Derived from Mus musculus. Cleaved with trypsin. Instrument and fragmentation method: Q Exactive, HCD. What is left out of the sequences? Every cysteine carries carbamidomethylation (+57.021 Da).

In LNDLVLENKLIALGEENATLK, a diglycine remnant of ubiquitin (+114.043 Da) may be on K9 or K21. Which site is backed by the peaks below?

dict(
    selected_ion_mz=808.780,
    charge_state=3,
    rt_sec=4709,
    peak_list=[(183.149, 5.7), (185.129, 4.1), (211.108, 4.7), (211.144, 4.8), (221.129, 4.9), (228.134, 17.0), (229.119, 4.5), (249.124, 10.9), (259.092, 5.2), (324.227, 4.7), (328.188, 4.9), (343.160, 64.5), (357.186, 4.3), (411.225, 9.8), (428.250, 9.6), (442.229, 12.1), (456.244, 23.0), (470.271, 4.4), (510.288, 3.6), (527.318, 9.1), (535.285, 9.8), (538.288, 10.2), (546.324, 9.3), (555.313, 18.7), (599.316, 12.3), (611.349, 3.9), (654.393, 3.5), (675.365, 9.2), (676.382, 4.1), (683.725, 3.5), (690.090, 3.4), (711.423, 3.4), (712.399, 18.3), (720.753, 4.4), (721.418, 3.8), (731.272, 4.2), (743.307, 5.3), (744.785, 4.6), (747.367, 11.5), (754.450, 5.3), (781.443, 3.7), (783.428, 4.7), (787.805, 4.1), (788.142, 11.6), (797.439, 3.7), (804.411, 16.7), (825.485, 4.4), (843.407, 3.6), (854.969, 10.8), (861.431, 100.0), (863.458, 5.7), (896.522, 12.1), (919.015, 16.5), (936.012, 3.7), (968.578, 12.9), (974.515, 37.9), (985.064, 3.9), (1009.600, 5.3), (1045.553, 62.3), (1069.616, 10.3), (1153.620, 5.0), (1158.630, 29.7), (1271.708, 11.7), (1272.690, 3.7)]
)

LNDLVLENK[GG]LIALGEENATLK, modified at K9. Ion evidence (y8 at 861.431, y9 at 974.515 and y10 at 1045.553) fits K9, not K21.

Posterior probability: 0.99
Annotated peaks: {"int(IA)": 185.13, "b2-NH3": 211.11, "b2": 228.13, "int(DL)": 229.12, "int(EE)": 259.09, "int(DLV)": 328.19, "b3": 343.16, "int(NK[GG])": 357.19, "a4": 428.25, "int(NDLV)": 442.23, "b4": 456.24, "int(NK[GG]L)": 470.27, "a5": 527.32, "b5-NH3": 538.29, "y5": 546.32, "b5": 555.31, "int(LENK[GG])": 599.32, "y6": 675.37, "b7": 797.44, "y7": 804.41, "y8": 861.43, "y9": 974.52, "y10": 1045.55, "b9": 1153.62, "y11": 1158.63, "y12": 1271.71}